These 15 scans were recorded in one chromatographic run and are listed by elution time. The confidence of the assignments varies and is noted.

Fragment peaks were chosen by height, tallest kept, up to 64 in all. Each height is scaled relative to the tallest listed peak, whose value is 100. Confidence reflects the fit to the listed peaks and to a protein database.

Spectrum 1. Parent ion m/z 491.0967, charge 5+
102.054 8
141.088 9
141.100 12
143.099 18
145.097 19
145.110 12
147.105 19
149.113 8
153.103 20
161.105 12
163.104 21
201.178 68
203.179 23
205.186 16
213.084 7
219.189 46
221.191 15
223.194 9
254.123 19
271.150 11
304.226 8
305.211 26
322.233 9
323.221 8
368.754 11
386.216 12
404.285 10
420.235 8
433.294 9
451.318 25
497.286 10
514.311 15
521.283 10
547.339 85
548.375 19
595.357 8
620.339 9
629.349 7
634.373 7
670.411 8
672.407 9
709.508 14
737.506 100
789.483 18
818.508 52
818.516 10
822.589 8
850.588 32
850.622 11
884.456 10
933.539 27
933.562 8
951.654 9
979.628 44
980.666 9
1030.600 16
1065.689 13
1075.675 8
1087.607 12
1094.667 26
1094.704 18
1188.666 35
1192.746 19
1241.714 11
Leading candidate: [+304.2054]-K[+304.2054]IENVATGPN[+0.9840]NRPK[+304.2054]
Confidence: 0.95
Alternative assignments: none close
Modifications: an iTRAQ 8-plex tag on the N-terminus, an iTRAQ 8-plex tag on K1, deamidation on N10 and an iTRAQ 8-plex tag on K14; Share of listed intensity explained: 42%; Observed mass: 2450.447 Da
Fragment annotation: 102.054 [imm(E)] | 305.211 [intact tag] | 451.318 [y1] | 547.339 [b4²⁺] | 548.375 [y2] | 709.508 [a1] | 737.506 [b1] | 818.516 [y4] | 822.589 [a2] | 850.588 [b2] | 933.539 [y5] | 951.654 [a3] | 979.628 [b3] | 1030.600 [y6] | 1075.675 [b4-H2O] | 1087.607 [y7] | 1188.666 [y8] | 1192.746 [b5] | 1241.714 [y9-H2O]

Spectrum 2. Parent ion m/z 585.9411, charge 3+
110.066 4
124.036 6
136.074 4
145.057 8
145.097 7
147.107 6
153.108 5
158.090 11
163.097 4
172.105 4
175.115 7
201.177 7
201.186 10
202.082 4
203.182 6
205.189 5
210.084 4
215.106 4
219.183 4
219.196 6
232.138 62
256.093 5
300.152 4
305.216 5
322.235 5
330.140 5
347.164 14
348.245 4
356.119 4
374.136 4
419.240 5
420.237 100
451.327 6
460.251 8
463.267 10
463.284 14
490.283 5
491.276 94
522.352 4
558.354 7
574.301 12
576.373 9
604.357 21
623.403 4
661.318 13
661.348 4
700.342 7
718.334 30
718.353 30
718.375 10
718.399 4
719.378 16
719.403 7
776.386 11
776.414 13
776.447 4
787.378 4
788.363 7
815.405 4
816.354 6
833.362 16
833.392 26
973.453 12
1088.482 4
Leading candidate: [+304.2054]-DAIDGM[+15.9949]N[+0.9840]GSNLDGR
Confidence: 0.90
Alternative assignments: none close
Modifications: an iTRAQ 8-plex tag on the N-terminus, oxidation on M6 and deamidation on N7; Share of listed intensity explained: 62%; Observed mass: 1754.801 Da
Fragment annotation: 158.090 [y1-NH3] | 175.115 [y1] | 202.082 [int SN] | 232.138 [y2] | 300.152 [int AID] | 330.140 [y3-NH3] | 347.164 [y3] | 420.237 [b1] | 460.251 [y4] | 463.284 [a2] | 491.276 [b2] | 574.301 [y5] | 576.373 [a3] | 604.357 [b3] | 661.318 [y6] | 700.342 [y7-H2O] | 718.353 [y7] | 719.378 [b4] | 776.414 [b5] | 816.354 [y8-NH3] | 833.362 [y8]

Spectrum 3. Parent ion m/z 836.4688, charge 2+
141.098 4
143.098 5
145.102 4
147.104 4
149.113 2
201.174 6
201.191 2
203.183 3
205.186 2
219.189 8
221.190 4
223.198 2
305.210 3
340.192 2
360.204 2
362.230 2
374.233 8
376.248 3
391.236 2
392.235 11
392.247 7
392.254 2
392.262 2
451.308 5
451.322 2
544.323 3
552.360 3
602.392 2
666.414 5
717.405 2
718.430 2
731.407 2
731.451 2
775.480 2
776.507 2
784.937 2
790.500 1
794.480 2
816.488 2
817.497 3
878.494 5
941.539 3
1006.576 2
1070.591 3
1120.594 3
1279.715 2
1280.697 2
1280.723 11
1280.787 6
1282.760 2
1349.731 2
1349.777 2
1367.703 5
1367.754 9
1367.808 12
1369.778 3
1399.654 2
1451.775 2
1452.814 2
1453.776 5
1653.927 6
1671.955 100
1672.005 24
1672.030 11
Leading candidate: [+304.2054]-SPLEFQNTK[+304.2054]
Confidence: 0.90
Alternative assignments: none close
Modifications: an iTRAQ 8-plex tag on the N-terminus and an iTRAQ 8-plex tag on K9; Share of listed intensity explained: 42%; Observed mass: 1670.923 Da; Peptide ends: one end was not made by the enzyme
Fragment annotation: 392.247 [b1] | 451.322 [y1] | 552.360 [y2] | 602.392 [b3] | 666.414 [y3] | 794.480 [y4] | 878.494 [b5] | 941.539 [y5] | 1006.576 [b6] | 1070.591 [y6] | 1120.594 [b7] | 1280.723 [y8] | 1671.955 [p]

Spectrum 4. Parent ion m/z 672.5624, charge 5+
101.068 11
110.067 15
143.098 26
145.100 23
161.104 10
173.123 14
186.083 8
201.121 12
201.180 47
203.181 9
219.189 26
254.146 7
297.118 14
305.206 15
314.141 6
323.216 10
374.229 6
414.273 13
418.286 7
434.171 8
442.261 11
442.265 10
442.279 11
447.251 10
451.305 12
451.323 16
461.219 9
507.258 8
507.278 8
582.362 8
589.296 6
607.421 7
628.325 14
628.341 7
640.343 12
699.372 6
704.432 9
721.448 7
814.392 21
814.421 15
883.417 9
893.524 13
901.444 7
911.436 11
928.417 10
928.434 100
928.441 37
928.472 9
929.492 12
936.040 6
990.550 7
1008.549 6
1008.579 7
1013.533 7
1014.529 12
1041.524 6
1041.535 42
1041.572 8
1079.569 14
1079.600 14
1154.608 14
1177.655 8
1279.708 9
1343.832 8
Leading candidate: [+304.2054]-HADADNILVIQQGQATVTVANGN[+0.9840]NRK[+304.2054] with an M+2 precursor
Confidence: 0.65
Alternative assignments: [+304.2054]-HADADNILVIQQGQATVTVAN[+0.9840]GNNRK[+304.2054] with an M+2 precursor - 0.15; [+304.2054]-HADADNILVIQQGQATVTVANGNN[+0.9840]RK[+304.2054] with an M+2 precursor - 0.05
Observed mass: 3357.776 Da (M+2 peak)
Fragment annotation, taking the likeliest candidate: 414.273 [a1] | 442.265 [b1] | 447.251 [y5²⁺] | 451.323 [y1] | 607.421 [y2] | 628.341 [b3] | 699.372 [b4] | 704.432 [y3-NH3] | 814.392 [b5] | 893.524 [y5] | 928.441 [b6] | 1013.533 [a7] | 1014.529 [a7+i] | 1041.524 [b7] | 1154.608 [b8] | 1177.655 [y8]

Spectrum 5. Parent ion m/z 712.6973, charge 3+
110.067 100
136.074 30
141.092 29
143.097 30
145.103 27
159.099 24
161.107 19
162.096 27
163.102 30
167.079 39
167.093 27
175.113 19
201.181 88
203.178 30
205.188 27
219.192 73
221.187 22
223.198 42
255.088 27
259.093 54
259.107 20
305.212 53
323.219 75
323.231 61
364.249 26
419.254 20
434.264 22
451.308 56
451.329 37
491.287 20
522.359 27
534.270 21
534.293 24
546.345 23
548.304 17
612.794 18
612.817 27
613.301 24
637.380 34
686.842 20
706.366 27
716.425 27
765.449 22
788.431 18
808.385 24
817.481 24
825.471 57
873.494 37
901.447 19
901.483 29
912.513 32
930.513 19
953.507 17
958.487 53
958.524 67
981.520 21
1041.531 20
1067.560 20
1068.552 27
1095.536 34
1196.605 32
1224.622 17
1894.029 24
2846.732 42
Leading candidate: [+304.2054]-Q[-17.0265]MPGSLGHEFQDAK[+304.2054]
Confidence: 0.35
Alternative assignments: none close
Observed mass: 2135.070 Da
Fragment annotation: 305.212 [intact tag] | 522.359 [y2] | 612.794 [b9²⁺] | 613.301 [b9²⁺+i] | 637.380 [y3] | 765.449 [y4] | 901.483 [b6] | 912.513 [y5] | 958.487 [b7] | 1041.531 [y6] | 1067.560 [a8] | 1068.552 [p²⁺] | 1095.536 [b8] | 1196.605 [a9] | 1224.622 [b9]

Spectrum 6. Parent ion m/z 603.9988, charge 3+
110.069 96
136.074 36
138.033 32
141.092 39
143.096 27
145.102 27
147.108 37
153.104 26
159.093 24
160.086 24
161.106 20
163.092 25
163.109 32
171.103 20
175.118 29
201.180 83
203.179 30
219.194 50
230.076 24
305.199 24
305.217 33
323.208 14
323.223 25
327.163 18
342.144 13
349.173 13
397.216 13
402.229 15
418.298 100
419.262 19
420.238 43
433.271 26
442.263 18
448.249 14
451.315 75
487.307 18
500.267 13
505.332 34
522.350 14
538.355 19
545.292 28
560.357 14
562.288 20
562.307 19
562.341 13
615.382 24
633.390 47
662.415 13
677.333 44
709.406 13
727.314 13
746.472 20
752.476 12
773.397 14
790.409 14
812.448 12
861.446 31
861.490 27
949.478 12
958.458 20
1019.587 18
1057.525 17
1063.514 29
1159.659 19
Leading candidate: [+304.2054]-ISQLN[+0.9840]SAIDNVSSR with an M+1 precursor
Confidence: 0.75
Alternative assignments: [+304.2054]-ISQLNSAIDNVSSR with an M+2 precursor - 0.15
The extra dalton could be deamidation or an isotope peak.
Protein's organism: Arachis hypogaea; Observed mass: 1808.975 Da (M+1 peak)
Fragment annotation, taking the likeliest candidate: 175.118 [y1] | 418.298 [b1] | 448.249 [y4] | 505.332 [b2] | 562.288 [y5] | 615.382 [b3-H2O] | 633.390 [b3] | 677.333 [y6] | 746.472 [b4] | 790.409 [y7] | 861.446 [y8] | 861.490 [b5] | 1019.587 [b7] | 1063.514 [y10]

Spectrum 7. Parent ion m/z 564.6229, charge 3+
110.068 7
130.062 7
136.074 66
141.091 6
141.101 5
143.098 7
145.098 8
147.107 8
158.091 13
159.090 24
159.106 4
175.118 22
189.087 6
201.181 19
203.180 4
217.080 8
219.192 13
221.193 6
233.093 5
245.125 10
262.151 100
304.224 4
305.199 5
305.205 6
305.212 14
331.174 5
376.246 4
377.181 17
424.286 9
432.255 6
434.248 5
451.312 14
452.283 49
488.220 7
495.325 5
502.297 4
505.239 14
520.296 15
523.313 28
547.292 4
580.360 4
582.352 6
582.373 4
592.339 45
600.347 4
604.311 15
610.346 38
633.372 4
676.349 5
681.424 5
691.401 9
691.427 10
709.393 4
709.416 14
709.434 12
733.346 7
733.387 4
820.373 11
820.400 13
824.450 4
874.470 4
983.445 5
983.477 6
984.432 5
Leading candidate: [+304.2054]-FASVYSEVQN[+0.9840]SR
Confidence: 0.99
Alternative assignments: none close
Modifications: an iTRAQ 8-plex tag on the N-terminus and deamidation on N10; Share of listed intensity explained: 65%; Observed mass: 1690.847 Da
Fragment annotation: 136.074 [imm(Y)] | 158.091 [y1-NH3] | 175.118 [y1] | 189.087 [int SE-CO] | 217.080 [int SE] | 245.125 [y2-NH3] | 262.151 [y2] | 305.212 [intact tag] | 377.181 [y3] | 424.286 [a1] | 452.283 [b1] | 495.325 [a2] | 505.239 [y4] | 523.313 [b2] | 582.352 [a3] | 592.339 [b3-H2O] | 604.311 [y5] | 610.346 [b3] | 681.424 [a4] | 691.401 [b4-H2O] | 709.416 [b4] | 733.346 [y6] | 820.373 [y7] | 983.445 [y8]

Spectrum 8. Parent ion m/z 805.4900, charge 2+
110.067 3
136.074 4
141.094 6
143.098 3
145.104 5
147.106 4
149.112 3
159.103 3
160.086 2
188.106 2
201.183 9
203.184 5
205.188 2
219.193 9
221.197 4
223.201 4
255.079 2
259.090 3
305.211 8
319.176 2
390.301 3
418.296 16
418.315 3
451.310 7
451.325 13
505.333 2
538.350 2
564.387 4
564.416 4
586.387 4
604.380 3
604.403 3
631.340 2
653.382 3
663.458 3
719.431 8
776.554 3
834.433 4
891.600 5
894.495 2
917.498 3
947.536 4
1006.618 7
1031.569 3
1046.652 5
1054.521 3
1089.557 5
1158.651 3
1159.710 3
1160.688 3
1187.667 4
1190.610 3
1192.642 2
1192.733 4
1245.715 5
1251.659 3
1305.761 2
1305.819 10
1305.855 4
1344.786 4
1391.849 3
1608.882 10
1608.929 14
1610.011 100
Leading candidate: [+304.2054]-ISVN[+0.9840]DLVIK[+304.2054]
Confidence: 0.99
Alternative assignments: none close
Modifications: an iTRAQ 8-plex tag on the N-terminus, deamidation on N4 and an iTRAQ 8-plex tag on K9; Share of listed intensity explained: 47%; Observed mass: 1608.965 Da
Fragment annotation: 390.301 [a1] | 418.296 [b1] | 451.325 [y1] | 505.333 [b2] | 564.416 [y2] | 586.387 [b3-H2O] | 604.403 [b3] | 663.458 [y3] | 719.431 [b4] | 776.554 [y4] | 891.600 [y5] | 947.536 [b6] | 1006.618 [y6] | 1159.710 [b8] | 1192.733 [y8] | 1610.011 [p]

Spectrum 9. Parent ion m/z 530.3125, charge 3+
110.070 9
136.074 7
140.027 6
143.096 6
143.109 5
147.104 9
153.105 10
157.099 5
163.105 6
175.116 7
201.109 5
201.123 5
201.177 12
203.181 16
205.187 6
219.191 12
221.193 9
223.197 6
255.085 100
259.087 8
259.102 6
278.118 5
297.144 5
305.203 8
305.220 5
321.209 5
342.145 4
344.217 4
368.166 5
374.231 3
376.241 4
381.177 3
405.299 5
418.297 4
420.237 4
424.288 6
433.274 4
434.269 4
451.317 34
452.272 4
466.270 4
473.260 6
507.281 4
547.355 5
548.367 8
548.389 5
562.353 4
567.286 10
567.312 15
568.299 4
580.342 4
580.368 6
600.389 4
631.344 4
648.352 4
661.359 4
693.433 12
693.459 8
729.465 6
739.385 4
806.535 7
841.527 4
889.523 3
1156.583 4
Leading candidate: [+304.2054]-QQSVIQQLIAR with an M+1 precursor
Confidence: 0.25
Alternative assignments: [+304.2054]-IPQFAFEK[+304.2054] with an M+1 precursor - 0.05
The fragments do not clearly separate these candidates.
Observed mass: 1587.916 Da (M+1 peak)
Fragment annotation, taking the likeliest candidate: 175.116 [y1] | 433.274 [b1] | 600.389 [y5] | 631.344 [b3-NH3] | 648.352 [b3] | 841.527 [y7]

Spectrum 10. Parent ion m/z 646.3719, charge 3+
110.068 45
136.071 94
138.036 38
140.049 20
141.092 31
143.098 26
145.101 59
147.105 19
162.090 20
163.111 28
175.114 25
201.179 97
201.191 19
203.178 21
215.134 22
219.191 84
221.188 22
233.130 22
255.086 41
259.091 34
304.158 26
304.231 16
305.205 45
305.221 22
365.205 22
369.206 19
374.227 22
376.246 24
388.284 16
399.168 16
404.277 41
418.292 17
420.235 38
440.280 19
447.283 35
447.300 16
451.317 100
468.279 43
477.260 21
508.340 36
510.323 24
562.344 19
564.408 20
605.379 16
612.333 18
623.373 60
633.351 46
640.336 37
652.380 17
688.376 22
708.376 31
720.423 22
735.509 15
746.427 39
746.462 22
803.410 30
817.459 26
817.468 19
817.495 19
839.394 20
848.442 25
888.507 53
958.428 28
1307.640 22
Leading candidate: [+304.2054]-EQALAALEAIN[+0.9840]GK[+304.2054]
Confidence: 0.90
Alternative assignments: none close
Modifications: an iTRAQ 8-plex tag on the N-terminus, deamidation on N11 and an iTRAQ 8-plex tag on K13; Share of listed intensity explained: 18%; Protein's organism: Arachis hypogaea; Observed mass: 1936.094 Da
Fragment annotation: 451.317 [y1] | 508.340 [y2] | 623.373 [y3] | 633.351 [b3] | 746.427 [b4] | 817.468 [b5] | 888.507 [b6]

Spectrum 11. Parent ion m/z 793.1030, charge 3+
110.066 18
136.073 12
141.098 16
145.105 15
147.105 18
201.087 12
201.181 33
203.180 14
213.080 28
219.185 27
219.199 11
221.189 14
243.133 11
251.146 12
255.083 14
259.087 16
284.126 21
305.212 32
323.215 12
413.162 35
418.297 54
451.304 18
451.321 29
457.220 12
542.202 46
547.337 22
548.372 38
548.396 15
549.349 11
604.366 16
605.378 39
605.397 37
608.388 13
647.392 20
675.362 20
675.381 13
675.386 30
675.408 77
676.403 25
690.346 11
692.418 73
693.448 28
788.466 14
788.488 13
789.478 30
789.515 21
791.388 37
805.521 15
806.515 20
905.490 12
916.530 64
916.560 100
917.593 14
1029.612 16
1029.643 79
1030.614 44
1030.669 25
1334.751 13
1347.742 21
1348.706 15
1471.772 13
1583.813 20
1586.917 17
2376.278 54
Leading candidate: [+304.2054]-LEGAIQIPDAEELSGPK[+304.2054] with an M+2 precursor
Confidence: 0.98
Alternative assignments: none close
Modifications: an iTRAQ 8-plex tag on the N-terminus and an iTRAQ 8-plex tag on K17; Share of listed intensity explained: 33%; Protein's organism: Arachis hypogaea; Observed mass: 2376.287 Da (M+2 peak)
Fragment annotation: 284.126 [int PDA] | 305.212 [intact tag] | 418.297 [b1] | 451.321 [y1] | 547.337 [b2] | 548.372 [y2] | 604.366 [b3] | 605.397 [y3] | 675.408 [b4] | 692.418 [y4] | 788.488 [b5] | 805.521 [y5] | 916.530 [b6] | 1029.612 [b7] | 1030.614 [b7+i]

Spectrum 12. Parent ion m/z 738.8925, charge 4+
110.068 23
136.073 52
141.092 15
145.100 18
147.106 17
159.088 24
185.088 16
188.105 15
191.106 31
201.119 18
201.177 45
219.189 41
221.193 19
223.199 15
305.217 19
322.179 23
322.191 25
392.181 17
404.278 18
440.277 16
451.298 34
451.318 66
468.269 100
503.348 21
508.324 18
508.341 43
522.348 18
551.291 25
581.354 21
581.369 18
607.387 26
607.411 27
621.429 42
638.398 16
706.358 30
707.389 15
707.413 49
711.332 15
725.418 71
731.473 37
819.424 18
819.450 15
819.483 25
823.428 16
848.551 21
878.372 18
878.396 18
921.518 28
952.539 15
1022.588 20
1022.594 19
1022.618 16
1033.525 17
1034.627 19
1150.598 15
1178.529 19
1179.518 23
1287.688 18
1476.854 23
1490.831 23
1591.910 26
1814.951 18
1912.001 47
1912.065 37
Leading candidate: [+304.2054]-YIGSLTTPPC[+57.0215]TEGVHWNILGK[+304.2054] with an M+1 precursor
Confidence: 0.99
Alternative assignments: none close
Modifications: an iTRAQ 8-plex tag on the N-terminus, carbamidomethylation on C10 and an iTRAQ 8-plex tag on K21; Share of listed intensity explained: 37%; Protein's organism: Arachis hypogaea; Observed mass: 2951.541 Da (M+1 peak)
Fragment annotation: 136.073 [imm(Y)] | 440.277 [a1] | 451.318 [y1] | 468.269 [b1] | 508.341 [y2] | 581.354 [b2] | 621.429 [y3] | 707.413 [b4-H2O] | 725.418 [b4] | 848.551 [y5] | 921.518 [b6-H2O] | 1022.588 [b7-H2O] | 1034.627 [y6] | 1814.951 [y13] | 1912.001 [y14]

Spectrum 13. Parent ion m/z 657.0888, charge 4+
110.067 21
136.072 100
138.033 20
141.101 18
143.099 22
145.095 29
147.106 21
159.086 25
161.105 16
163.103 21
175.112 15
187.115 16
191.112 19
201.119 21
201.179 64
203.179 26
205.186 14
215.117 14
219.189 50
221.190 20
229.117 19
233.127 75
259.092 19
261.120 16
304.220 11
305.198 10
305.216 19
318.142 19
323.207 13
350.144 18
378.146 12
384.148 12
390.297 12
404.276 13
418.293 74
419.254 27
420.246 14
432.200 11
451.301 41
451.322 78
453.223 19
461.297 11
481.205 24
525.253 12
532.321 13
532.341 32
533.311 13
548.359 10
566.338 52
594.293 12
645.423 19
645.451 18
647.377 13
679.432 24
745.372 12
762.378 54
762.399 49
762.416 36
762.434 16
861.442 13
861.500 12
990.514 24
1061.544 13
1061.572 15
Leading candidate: [+304.2054]-INN[+0.9840]DVEAPYGYIEYLDK[+304.2054]
Confidence: 0.90
Alternative assignments: [+304.2054]-IN[+0.9840]NDVEAPYGYIEYLDK[+304.2054] - 0.05
The site of the modification is ambiguous.
Modifications: an iTRAQ 8-plex tag on the N-terminus, deamidation on N3 and an iTRAQ 8-plex tag on K17; Share of listed intensity explained: 26%; Observed mass: 2624.326 Da
Fragment annotation, taking the likeliest candidate: 305.216 [intact tag] | 390.297 [a1] | 418.293 [b1] | 451.322 [y1] | 532.341 [b2] | 566.338 [y2] | 594.293 [int PYGYI] | 647.377 [b3] | 679.432 [y3] | 745.372 [b4-NH3] | 762.399 [b4] | 990.514 [b6] | 1061.544 [b7]

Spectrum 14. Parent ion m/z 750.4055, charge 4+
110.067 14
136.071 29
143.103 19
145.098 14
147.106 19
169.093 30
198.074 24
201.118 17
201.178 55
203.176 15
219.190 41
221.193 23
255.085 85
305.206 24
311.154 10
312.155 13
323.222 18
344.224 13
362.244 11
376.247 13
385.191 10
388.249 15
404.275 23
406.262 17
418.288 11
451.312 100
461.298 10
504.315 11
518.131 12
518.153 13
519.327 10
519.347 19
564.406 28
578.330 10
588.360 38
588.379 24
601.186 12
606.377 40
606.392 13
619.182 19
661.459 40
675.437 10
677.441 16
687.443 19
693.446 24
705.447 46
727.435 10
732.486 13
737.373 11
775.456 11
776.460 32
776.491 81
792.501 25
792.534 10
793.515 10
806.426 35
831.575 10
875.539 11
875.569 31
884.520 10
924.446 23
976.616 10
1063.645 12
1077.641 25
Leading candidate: [+304.2054]-TLSVAVTNDN[+0.9840]GDITTIADVVELK[+304.2054] with an M+1 precursor
Confidence: 0.40
Alternative assignments: [+304.2054]-TLSVAVTN[+0.9840]DN[+0.9840]GDITTIADVVELK[+304.2054] - 0.35; [+304.2054]-TLSVAVTN[+0.9840]DNGDITTIADVVELK[+304.2054] with an M+1 precursor - 0.10
The extra dalton could be deamidation or an isotope peak.
Protein's organism: Arachis hypogaea; Observed mass: 2997.593 Da (M+1 peak)
Fragment annotation, taking the likeliest candidate: 388.249 [y4-NH3²⁺] | 406.262 [b1] | 451.312 [y1] | 519.347 [b2] | 564.406 [y2] | 588.360 [b3-H2O] | 606.377 [b3] | 675.437 [y3-H2O] | 687.443 [b4-H2O] | 693.446 [y3] | 705.447 [b4] | 776.491 [b5] | 792.501 [y4] | 875.539 [b6] | 976.616 [b7] | 1077.641 [y7]

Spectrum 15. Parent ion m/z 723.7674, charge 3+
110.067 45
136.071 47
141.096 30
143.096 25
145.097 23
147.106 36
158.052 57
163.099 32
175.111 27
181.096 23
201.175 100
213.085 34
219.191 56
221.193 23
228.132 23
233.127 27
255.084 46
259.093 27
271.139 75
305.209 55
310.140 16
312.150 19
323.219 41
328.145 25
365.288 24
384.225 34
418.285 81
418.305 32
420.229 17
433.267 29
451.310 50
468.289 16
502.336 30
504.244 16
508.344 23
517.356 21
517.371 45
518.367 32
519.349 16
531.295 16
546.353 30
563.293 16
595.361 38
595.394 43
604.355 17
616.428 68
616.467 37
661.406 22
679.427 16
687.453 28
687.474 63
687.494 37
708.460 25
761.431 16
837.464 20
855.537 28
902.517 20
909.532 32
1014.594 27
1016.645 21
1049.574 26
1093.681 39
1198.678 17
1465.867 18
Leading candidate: [+304.2054]-LVVAPTELSVFISGK[+304.2054] with an M+1 precursor
Confidence: 0.99
Alternative assignments: none close
Modifications: an iTRAQ 8-plex tag on the N-terminus and an iTRAQ 8-plex tag on K15; Share of listed intensity explained: 17%; Observed mass: 2168.280 Da (M+1 peak)
Fragment annotation: 451.310 [y1] | 508.344 [y2] | 517.371 [b2] | 595.361 [y3] | 616.428 [b3] | 687.474 [b4] | 708.460 [y4] | 855.537 [y5] | 1014.594 [b7]

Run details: Sample species: Arachis hypogaea. Sample details: run type: fraction series; material: shell; extract: high-pH reversed-phase peptide fraction; itraq channels: mixed treatment conditions. Digested with trypsin. For these measurements the instrument was TripleTOF 5600.